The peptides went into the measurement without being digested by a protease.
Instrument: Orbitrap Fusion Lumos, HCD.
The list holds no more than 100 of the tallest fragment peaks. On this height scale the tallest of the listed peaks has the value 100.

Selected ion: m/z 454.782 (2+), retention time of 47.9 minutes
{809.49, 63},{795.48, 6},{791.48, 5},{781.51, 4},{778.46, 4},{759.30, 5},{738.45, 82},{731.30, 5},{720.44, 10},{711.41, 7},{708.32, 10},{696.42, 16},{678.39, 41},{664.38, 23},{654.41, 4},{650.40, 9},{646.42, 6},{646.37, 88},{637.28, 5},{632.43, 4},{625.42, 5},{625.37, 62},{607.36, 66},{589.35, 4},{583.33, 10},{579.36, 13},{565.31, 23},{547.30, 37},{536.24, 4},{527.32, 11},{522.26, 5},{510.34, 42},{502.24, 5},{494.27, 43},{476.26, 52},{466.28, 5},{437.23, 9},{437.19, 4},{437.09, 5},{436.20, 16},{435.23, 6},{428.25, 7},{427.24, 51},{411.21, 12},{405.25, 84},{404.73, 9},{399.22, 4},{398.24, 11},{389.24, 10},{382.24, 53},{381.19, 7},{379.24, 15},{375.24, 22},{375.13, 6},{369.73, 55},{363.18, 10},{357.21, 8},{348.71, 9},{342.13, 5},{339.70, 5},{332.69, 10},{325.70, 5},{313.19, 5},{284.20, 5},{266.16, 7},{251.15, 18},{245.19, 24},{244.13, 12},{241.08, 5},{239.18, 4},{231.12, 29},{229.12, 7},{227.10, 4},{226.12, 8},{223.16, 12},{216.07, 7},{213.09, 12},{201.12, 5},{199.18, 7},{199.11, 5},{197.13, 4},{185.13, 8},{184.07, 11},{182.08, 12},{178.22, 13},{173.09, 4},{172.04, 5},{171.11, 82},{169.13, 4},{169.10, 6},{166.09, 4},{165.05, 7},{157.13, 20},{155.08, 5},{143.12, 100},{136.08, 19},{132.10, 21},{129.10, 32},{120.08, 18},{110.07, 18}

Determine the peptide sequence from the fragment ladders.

Precursor m/z 454.782, charge 2+, neutral mass 907.549 Da.

y series read C-terminus first; origin at water plus a proton (19.018):
y1 132.10: +113.08 = L/I
y2 245.19: +113.09 = L/I
y3 382.24: +137.05 = H
y4 510.34: +128.10 = K
y5 625.37: +115.03 = D
y6 738.45: +113.08 = L/I
y7 809.49: +71.04 = A
Mass difference, last y ion to MH+: 99.07 = V

Starting from a proton (1.007), the b series reads from the N-terminus:
b2 171.11: +170.10 = perhaps A + V, or G + L/I (order unknown)
b3 284.20: +113.09 = L/I
b4 399.22: +115.02 = D
b5 527.32: +128.10 = K
b6 664.38: +137.06 = H
Between the last b ion and the whole peptide (MH+ - H2O): 226.17 = tentatively L/I + L/I

The peptide comes out as VALDKHIL, calculated mass 907.549 Da. The steps do not tell L from I, so the letters chosen there are not shown by the ladders.

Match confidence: near certain, 99%
Annotated peaks: 132.10 -> y1, 245.19 -> y2, 382.24 -> y3, 510.34 -> y4, 625.37 -> y5, 313.19 -> y5++, 738.45 -> y6, 369.73 -> y6++, 809.49 -> y7, 405.25 -> y7++, 171.11 -> b2, 284.20 -> b3, 399.22 -> b4, 527.32 -> b5, 664.38 -> b6, 332.69 -> b6++, 389.24 -> b7++, 607.36 -> y5-H2O, 720.44 -> y6-H2O, 791.48 -> y7-H2O, 646.37 -> b6-H2O, 143.12 -> a2, 157.13 -> AL-CO internal, 185.13 -> AL internal, 201.12 -> LD-CO internal, 223.16 -> HI-CO internal, 229.12 -> LD internal, 244.13 -> DK internal, 251.15 -> HI internal, 266.16 -> KH internal, 357.21 -> LDK internal, 379.24 -> KHI internal, 381.19 -> DKH internal, 428.25 -> ALDK internal, 494.27 -> LDKH internal, 110.07 -> imm H